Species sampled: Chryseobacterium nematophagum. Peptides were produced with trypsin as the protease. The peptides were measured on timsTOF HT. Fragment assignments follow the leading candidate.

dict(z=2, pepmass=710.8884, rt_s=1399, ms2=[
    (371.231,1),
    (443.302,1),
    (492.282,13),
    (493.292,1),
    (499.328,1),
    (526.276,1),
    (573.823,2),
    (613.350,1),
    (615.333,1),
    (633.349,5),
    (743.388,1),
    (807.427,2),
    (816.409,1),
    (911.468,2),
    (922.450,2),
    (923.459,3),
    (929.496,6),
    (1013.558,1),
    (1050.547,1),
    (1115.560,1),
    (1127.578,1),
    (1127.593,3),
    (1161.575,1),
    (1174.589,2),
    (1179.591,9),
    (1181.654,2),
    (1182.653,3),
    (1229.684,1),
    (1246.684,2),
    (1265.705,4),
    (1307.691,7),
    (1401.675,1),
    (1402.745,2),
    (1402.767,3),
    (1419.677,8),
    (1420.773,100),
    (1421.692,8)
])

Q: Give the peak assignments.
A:
y4	492.282
y7	807.427
y8	922.450
y9	1050.547
y10	1179.591
y11	1307.691
b3	371.231
b4	499.328
b6	743.388
b8	929.496
b10	1127.593
y10-H2O	1161.575
b8-H2O	911.468
precursor	1420.773

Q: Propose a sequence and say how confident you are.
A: IKEKDESVPTFK [99%]